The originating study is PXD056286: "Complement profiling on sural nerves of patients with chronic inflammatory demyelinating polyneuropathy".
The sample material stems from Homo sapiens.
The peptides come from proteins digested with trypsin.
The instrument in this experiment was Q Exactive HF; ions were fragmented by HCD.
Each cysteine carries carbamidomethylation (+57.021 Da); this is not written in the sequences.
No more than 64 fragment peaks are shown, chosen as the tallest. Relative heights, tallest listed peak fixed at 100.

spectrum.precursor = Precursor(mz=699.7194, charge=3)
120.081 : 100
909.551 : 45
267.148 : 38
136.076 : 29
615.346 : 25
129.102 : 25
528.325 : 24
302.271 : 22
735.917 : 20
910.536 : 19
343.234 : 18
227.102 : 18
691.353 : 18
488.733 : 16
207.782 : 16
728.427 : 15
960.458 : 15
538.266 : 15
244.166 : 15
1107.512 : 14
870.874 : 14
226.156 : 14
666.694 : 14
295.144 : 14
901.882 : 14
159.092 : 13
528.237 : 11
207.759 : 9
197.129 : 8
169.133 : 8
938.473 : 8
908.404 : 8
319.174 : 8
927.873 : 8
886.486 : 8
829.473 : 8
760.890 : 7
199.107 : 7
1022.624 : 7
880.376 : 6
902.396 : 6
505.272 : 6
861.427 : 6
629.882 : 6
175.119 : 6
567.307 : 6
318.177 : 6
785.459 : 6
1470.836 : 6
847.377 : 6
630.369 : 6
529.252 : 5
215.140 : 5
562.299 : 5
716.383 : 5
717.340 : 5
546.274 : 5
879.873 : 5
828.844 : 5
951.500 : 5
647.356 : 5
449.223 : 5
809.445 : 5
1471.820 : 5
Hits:
* VPEMAVPDVHLPEVQLPKV	near certain, 99%
Monoisotopic mass: 2096.1340 Da
Precursor mass error: +1.1 ppm
Share of listed intensity explained: 21%
Backbone bonds with an ion: 10 of 18
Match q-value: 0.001
Protein: Periaxin (PRX, Q9BXM0)
Stretches of unproven order: M4-A5, P7-D8, P12-L16, P17-V19
Peak identities:
909.551: y8
735.917: y13 2+
343.234: y3
538.266: b10 2+
666.694: y18 3+
197.129: b2
169.133: a2
938.473: b9
886.486: y16 2+
1022.624: y9
629.882: y11 2+
785.459: y14 2+
1470.836: y13
529.252: b10-H2O 2+